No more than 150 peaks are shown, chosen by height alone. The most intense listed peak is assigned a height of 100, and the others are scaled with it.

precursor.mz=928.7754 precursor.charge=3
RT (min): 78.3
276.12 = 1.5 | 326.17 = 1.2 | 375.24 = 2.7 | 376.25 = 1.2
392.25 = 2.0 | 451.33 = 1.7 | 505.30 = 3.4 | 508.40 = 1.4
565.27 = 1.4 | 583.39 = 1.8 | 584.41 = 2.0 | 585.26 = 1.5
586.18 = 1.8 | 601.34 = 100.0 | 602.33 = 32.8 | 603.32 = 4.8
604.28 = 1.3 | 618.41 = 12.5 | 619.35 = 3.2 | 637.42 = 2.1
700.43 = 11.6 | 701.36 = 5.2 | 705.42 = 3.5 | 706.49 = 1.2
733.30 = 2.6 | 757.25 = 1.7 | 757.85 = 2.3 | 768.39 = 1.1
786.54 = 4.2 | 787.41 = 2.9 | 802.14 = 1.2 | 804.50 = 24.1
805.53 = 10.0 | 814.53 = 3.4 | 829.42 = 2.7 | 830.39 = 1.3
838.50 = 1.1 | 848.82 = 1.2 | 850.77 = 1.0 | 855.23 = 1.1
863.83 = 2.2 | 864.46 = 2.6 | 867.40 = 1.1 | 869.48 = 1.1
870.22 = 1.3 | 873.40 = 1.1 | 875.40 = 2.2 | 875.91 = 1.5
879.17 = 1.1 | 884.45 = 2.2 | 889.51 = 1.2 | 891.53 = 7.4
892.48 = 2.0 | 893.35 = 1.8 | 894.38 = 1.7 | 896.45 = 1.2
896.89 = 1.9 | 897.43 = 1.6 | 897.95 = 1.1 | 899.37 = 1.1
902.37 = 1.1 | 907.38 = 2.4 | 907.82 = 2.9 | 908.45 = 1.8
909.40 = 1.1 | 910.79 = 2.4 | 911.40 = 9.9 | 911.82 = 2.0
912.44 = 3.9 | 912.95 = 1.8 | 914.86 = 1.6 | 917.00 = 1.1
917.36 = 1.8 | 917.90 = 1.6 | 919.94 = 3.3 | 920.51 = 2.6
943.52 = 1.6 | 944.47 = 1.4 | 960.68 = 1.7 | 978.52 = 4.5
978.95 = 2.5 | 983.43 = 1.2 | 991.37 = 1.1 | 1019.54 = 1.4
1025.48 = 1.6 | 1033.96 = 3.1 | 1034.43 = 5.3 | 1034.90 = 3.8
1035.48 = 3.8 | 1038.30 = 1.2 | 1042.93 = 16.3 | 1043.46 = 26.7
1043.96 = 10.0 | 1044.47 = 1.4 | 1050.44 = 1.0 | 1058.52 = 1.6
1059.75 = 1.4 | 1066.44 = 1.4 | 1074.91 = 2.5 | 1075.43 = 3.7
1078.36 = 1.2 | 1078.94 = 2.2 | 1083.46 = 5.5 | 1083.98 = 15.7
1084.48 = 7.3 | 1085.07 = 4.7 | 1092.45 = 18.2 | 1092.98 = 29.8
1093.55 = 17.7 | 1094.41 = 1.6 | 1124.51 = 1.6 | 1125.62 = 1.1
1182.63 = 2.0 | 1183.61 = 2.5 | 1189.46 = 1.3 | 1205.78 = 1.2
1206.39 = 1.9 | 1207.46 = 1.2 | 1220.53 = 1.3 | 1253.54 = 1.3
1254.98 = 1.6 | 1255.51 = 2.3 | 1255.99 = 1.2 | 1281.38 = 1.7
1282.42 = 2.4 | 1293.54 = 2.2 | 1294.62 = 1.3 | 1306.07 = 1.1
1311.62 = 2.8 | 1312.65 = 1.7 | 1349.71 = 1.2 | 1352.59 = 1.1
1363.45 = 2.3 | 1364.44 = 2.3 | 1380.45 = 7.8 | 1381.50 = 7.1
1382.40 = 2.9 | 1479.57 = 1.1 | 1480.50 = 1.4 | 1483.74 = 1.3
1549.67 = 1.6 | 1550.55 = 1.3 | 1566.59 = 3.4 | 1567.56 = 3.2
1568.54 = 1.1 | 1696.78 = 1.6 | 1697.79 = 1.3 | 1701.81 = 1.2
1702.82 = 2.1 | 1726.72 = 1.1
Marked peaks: y3 375.24 | b1 392.25 | b2 505.30 | y5 601.34 | y5 iso1 602.33 | b3 618.41 | b3 iso1 619.35 | y6 700.43 | y6 iso1 701.36 | b4 705.42 | b4 iso1 706.49 | b5-H2O 786.54 | b5 804.50 | b5 iso1 805.53 | y7 829.42 | y7 iso1 830.39 | b14 2+ 863.83 | y15 2+ 875.40 | b6 891.53 | b6 iso1 892.48 | b7 978.52 | b17-H2O 2+ 1033.96 | b17 2+ 1043.46 | y20-H2O 2+ 1074.91 | y20 2+ 1083.98 | b18 2+ 1092.98 | b9 1182.63 | b10 1311.62 | b10 iso1 1312.65
Matches:
* [+304.2071]-SLLSVSSGM[+15.9949]EGDNEDNEVPEVTR (firm, 99%)
Mods: a TMTpro tag on the N-terminus and oxidation on M9
Mass error: -1.7 ppm
Explained intensity: 52%
Protein match: Phosphoinositide 3-kinase adapter protein 1 (PIK3AP1, Q6ZUJ8)
Protein positions: 734-756
Organism: Homo sapiens
Observed mass: 2783.304 Da

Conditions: Taxon: Homo sapiens. Sample conditions: strain: Ramos; material: cells; extract: streptavidin enrichment of probe-labelled proteins (protein-directed ABPP); method: TMT multiplex, MS3, Orbitrap; multiplexed conditions: DMSO or competitors FWG-1A, FWG-1B, FWG-2A, FWG-2B (50 µM, 3 h) followed by alkyne probes FWG-3A, FWG-3B, FWG-4A, FWG-4B (10 µM, 1 h); fraction: 04. Cleaved with trypsin. Fragmentation used: CID. The fragment scans are low resolution (about ±0.5 m/z).